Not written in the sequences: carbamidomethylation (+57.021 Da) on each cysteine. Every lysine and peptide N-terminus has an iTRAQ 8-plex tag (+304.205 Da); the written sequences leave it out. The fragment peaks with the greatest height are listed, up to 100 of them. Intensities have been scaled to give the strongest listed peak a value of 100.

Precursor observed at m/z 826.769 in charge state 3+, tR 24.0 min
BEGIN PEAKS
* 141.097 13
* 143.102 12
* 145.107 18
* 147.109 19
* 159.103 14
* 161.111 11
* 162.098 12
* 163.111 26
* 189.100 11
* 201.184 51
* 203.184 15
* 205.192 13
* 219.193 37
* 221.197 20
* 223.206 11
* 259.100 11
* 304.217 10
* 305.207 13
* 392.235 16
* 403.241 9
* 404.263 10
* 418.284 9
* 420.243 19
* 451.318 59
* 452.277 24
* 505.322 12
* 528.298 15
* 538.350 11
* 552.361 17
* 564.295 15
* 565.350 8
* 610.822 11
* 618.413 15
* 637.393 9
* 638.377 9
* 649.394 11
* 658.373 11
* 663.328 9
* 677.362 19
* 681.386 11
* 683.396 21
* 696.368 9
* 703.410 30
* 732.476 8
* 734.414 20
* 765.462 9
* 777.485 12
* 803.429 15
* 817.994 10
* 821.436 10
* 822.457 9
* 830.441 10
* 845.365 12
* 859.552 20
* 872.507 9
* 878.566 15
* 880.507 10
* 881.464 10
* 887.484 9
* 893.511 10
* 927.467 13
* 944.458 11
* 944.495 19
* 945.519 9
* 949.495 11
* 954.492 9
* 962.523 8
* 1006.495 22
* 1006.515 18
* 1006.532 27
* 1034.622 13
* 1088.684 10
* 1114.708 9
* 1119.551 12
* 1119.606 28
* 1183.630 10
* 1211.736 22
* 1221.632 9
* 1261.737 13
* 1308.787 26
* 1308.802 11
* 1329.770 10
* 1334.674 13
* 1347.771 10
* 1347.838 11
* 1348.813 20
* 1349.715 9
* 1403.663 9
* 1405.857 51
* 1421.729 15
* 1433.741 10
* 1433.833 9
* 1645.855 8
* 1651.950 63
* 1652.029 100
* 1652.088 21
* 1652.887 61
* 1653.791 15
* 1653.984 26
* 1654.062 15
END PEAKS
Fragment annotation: y1 at 451.318, y2 at 552.361, y4 at 830.441, y5 at 944.495, b1 at 420.243, b3 at 564.295, b5 at 734.414, b6 at 821.436, b7 at 949.495, b8 at 1006.515, b9 at 1119.606, b11 at 1334.674, b12 at 1421.729, y3-H2O at 681.386, y5-NH3 at 927.467, b6-H2O at 803.429
Candidate peptides:
* DSGIGSQGITNSINMM[Oxidation]TK	likely
* DSGIGSQGITNSINM[Oxidation]MTK	long shot

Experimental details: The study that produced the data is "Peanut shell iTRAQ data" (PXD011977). The sample was sourced from Arachis hypogaea. Recorded for this sample: run type: fraction series; material: shell; extract: high-pH reversed-phase peptide fraction; itraq channels: mixed treatment conditions. Digestion: trypsin. Mass spectrometer used: TripleTOF 5600.